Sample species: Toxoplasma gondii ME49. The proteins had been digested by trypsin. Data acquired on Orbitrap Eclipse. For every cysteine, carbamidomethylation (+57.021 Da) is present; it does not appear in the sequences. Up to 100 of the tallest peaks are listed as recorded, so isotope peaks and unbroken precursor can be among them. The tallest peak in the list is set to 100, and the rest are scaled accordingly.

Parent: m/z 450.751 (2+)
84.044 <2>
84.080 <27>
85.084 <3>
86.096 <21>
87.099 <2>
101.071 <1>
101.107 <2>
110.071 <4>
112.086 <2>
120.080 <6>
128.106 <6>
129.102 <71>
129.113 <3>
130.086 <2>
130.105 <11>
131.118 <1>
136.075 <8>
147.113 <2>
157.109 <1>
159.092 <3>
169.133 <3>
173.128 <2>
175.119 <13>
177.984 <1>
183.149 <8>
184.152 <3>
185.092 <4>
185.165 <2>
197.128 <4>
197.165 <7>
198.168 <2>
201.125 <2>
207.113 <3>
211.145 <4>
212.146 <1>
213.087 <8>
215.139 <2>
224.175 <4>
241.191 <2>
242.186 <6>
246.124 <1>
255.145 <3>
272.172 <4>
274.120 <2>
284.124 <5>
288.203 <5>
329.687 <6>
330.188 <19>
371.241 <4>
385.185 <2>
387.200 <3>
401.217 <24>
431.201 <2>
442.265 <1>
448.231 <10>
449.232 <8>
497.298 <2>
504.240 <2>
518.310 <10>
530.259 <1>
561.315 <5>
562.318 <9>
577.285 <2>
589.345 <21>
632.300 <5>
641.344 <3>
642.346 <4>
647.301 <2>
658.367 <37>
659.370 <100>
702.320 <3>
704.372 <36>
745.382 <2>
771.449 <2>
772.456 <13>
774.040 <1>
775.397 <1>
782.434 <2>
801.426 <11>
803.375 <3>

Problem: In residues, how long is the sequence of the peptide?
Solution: Residues: 8.

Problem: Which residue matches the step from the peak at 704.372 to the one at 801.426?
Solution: The separation is 97.054, consistent with proline (P) at residue mass 97.053.

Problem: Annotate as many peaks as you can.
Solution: 112.086 is imm. R-NH3; 120.080 is imm. F; 129.113 is imm. R; 157.109 is y(1)-H2O; 169.133 is a(2); 175.119 is y(1); 197.128 is b(2); 255.145 is y(2)-NH3; 272.172 is y(2); 284.124 is int PDA; 371.241 is y(3); 401.217 is y(7) 2+; 518.310 is y(4); 530.259 is b(5); 589.345 is y(5); 704.372 is y(6); 801.426 is y(7)

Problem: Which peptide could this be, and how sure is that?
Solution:
1. VPDAFVPR | very high
Further peaks fit a co-eluting peptide: KLPISWR (2+, m/z 450.28): 242.186 is b(2); 448.231 is y(3); 561.315 is y(4); 658.367 is y(5); 771.449 is y(6)